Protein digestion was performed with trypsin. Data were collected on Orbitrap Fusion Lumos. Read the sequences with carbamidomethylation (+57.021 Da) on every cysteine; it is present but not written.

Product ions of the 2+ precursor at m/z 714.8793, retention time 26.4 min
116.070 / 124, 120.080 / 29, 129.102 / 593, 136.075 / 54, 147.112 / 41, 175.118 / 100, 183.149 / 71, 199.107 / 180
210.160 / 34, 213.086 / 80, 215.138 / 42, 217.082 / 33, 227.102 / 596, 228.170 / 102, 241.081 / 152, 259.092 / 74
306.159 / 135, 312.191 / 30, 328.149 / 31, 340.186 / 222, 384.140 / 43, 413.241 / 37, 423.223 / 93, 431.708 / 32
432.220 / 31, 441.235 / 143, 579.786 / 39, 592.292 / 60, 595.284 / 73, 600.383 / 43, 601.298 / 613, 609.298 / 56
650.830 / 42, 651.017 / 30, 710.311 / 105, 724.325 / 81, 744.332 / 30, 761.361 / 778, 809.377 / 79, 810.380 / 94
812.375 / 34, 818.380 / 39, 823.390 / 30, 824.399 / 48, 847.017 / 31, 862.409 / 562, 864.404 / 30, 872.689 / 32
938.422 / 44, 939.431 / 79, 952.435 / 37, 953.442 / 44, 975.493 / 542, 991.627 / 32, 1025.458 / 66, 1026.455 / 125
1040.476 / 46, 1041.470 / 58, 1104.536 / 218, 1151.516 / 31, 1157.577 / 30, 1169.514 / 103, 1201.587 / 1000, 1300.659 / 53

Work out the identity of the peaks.
y1 +R (175.118); y2 +M (306.159); y6 (761.361); y7 +T (862.409); y7^2 (431.708); y8 +I (975.493); y9 +E (1104.536); y10 +P (1201.587); y10^2 (601.298); y11 +V (1300.659); y11^2 (650.830); b2 +KV (228.170); y6-NH3 (744.332); y10-H2O^2 (592.292); b2-H2O (210.160); int. TP (199.107); int. IT (215.138); int. PE (227.102); int. ITP (312.191); int. PEI (340.186); int. ITPT (413.241); int. PEIT (441.235)

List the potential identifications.
KVPEITPTQEMR
Posterior probability: 0.99
Lower-ranked matches: none found

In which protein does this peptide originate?
Aminopeptidase (CTM50_04855, A0A1P8JLC5), residues 313 to 324 (other genes whose proteins hold it: 4).

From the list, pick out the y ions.
y1, y2, y6, y7, y8, y9, y10 and y11.